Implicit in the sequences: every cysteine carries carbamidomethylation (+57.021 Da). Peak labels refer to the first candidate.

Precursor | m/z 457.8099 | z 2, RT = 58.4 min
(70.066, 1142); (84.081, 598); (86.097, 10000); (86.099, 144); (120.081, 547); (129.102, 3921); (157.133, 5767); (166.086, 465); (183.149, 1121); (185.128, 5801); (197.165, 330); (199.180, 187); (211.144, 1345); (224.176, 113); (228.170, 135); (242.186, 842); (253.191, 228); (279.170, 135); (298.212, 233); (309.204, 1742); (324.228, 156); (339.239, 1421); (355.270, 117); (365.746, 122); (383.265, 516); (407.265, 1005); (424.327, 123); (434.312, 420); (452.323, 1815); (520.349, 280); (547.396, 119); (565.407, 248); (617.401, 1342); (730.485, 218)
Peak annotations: 166.086 -> y1 +F, 279.170 -> y2 +L, 407.265 -> y3 +K, 520.349 -> y4 +L, 617.401 -> y5 +P, 309.204 -> y5++, 730.485 -> y6 +L, 365.746 -> y6++, 185.128 -> b2 +AL, 298.212 -> b3 +L, 157.133 -> a2, 183.149 -> internal-LP-CO, 211.144 -> internal-LP, 242.186 -> internal-LK, 324.228 -> internal-LLP, 339.239 -> internal-PLK, 355.270 -> internal-LKL, 452.323 -> internal-LPLK, 70.066 -> P immonium, 84.081 -> K-NH3 immonium, 86.097 -> L/I immonium, 120.081 -> F immonium
Possible sequences:
1) ALLPLKLF	99%
Chemical formula: C47H79N9O9 | Calculated monoisotopic mass: 913.6001 Da | Matched intensity: 85% | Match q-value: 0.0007 | Protein match: Phosphomannomutase/phosphoglucomutase (algC, F4LW67) | Protein positions: 444-451 | Protein's organism: Tepidanaerobacter acetatoxydans | Order not shown by the fragments: A1-L2

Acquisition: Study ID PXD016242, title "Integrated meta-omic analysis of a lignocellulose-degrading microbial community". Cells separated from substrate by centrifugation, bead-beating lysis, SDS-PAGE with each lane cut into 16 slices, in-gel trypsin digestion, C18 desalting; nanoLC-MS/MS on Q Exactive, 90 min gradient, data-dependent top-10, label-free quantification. The sample: organism: SEM1b microbial consortium (Ruminiclostridium thermocellum, Coprothermobacter proteolyticus, Methanothermobacter thermautotrophicus and others); material: cells from culture; medium: spruce cellulose medium; time: 23 h. The protease here was trypsin. Instrument: Q Exactive (fragmentation by HCD).